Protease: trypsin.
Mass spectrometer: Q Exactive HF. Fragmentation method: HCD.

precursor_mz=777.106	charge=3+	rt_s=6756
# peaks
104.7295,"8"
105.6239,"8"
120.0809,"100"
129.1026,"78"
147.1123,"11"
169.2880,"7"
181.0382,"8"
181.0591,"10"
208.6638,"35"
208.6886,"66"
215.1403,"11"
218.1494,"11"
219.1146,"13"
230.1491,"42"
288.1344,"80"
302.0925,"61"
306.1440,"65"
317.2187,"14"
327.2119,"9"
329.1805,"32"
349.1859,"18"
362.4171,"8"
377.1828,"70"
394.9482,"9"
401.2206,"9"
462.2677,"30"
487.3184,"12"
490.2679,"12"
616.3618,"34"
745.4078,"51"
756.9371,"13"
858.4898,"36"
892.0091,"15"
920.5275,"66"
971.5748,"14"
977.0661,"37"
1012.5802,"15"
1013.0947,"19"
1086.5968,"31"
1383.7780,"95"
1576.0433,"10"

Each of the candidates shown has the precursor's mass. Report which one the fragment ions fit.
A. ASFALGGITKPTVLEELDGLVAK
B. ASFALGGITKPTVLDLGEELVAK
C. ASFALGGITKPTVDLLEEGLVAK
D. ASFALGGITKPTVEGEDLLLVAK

Option C. Matched ions (b and y): 13 for A, 14 for B, 17 for C and 12 for D.

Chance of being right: 99%
Annotated peaks: 120.0809 is immonium F; 129.1026 is y1-H2O; 147.1123 is y1; 215.1403 is internal IT; 218.1494 is y2; 230.1491 is internal TK; 288.1344 is b3-H2O; 306.1440 is b3; 317.2187 is y3; 329.1805 is internal GGIT; 349.1859 is a4; 377.1828 is b4; 462.2677 is a5; 487.3184 is y5; 490.2679 is b5; 616.3618 is y6; 745.4078 is y7; 858.4898 is y8; 892.0091 is y17^2; 920.5275 is y18^2; 971.5748 is y9; 977.0661 is y19^2; 1012.5802 is y20^2; 1086.5968 is y10; 1383.7780 is y13